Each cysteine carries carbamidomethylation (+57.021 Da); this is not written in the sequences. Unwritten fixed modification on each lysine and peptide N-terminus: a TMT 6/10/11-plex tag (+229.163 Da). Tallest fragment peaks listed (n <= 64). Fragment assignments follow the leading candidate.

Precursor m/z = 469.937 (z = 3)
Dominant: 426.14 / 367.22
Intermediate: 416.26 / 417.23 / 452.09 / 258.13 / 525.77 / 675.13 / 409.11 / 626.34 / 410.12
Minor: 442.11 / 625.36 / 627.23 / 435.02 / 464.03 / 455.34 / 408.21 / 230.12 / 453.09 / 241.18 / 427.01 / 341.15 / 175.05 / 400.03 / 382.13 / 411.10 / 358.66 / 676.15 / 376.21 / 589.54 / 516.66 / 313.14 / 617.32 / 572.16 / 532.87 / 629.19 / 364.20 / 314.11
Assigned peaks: 376.21 = y_1 | 367.22 = y_5²⁺ | 675.13 = b_4 | 676.15 = b_4+i
Peptide: NTTESGGRK - 0.90; or WGSGGSGGRK selected as M+1 - 0.05
Elemental formula: C52[13C]8H104N16[15N]2O20
Intensity explained: 16%
Cleavages seen: 2 of 8
Source protein: Cysteine-rich PDZ-binding protein (Cript, O70333)
Residues: 25-33
Order not shown by the fragments: N1-E4, S5-R8

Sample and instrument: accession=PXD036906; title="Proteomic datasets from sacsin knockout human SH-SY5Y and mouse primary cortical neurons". The biological material was derived from Mus musculus. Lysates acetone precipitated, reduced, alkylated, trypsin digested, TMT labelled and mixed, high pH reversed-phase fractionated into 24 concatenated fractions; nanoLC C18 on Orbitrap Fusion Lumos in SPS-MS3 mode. Protease used: trypsin. The method of fragmentation was CID. MS2 resolution: low (0.5 m/z tolerance).